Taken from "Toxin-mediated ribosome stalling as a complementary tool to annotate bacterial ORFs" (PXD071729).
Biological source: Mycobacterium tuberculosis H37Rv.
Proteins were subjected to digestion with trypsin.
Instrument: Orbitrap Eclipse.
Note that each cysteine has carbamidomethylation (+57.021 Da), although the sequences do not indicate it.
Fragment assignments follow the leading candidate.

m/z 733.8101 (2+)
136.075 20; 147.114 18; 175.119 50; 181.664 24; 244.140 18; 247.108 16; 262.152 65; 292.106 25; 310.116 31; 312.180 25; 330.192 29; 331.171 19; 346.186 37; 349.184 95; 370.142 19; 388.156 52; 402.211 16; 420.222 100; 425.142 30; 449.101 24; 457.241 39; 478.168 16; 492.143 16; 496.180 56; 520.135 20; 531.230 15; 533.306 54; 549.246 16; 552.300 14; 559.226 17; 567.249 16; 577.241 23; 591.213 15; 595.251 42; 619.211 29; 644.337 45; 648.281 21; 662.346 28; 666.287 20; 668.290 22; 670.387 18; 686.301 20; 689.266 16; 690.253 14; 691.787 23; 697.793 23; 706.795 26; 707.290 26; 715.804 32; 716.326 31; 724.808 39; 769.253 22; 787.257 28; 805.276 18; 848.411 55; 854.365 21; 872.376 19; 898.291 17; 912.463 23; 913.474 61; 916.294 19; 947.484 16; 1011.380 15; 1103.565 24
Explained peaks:
175.119 → y1+ +R
262.152 → y2+ +S
349.184 → y3+ +S
420.222 → y4+ +A
533.306 → y5+ +I
662.346 → y6+ +E
848.411 → y8+ +AD
947.484 → y9+ +V
310.116 → b3+ +DGH
449.101 → b4+ +D(+23.96)
520.135 → b5+ +A
619.211 → b6+ +V
690.253 → b7+ +A
805.276 → b8+ +D
244.140 → y2-H2O+
331.171 → y3-H2O+
402.211 → y4-H2O+
644.337 → y6-H2O+
292.106 → b3-H2O+
787.257 → b8-H2O+
916.294 → b9-H2O+
492.143 → a5+
591.213 → a6+
724.808 → p-H2O++
Possible identities:
1. DGHDAVADEIASSR with an aluminium ion in place of three protons (+23.958 Da); the site is not settled | strong
Source protein: 5-methyltetrahydropteroyltriglutamate--homocysteine methyltransferase (metE, P9WK07); Protein positions: 369-382; Observed mass: 1465.606 Da